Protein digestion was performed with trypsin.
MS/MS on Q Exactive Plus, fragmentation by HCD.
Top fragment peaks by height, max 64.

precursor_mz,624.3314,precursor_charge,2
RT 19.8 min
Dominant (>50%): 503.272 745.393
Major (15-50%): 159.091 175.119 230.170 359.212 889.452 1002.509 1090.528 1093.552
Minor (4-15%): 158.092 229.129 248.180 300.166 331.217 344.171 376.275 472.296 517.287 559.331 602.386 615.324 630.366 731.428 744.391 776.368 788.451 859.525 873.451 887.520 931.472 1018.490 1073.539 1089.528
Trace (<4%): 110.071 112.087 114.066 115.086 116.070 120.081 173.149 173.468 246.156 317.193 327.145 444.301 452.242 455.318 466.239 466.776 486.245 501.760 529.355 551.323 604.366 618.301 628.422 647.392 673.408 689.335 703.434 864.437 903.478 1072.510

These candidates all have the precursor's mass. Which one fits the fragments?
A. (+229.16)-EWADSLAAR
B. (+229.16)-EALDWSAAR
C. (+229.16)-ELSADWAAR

Candidate C. Matching the b and y ions to the spectrum gives 8 for A, 8 for B and 16 for C.

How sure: confident
Assigned peaks: 112.09 (Imm-R-NH3) | 158.09 (y1-NH3) | 159.09 (Imm-W) | 175.12 (y1) | 229.13 (y2-NH3) | 230.17 (tag ion) | 246.16 (y2) | 300.17 (y3-NH3) | 317.19 (y3) | 331.22 (a1) | 359.21 (b1) | 444.30 (a2) | 472.30 (b2) | 486.25 (y4-NH3) | 503.27 (y4) | 559.33 (b3) | 615.32 (precursor-H2O 2+) | 618.30 (y5) | 630.37 (b4) | 689.34 (y6) | 745.39 (b5) | 776.37 (y7) | 889.45 (y8) | 903.48 (a6) | 931.47 (b6) | 1002.51 (b7) | 1073.54 (b8)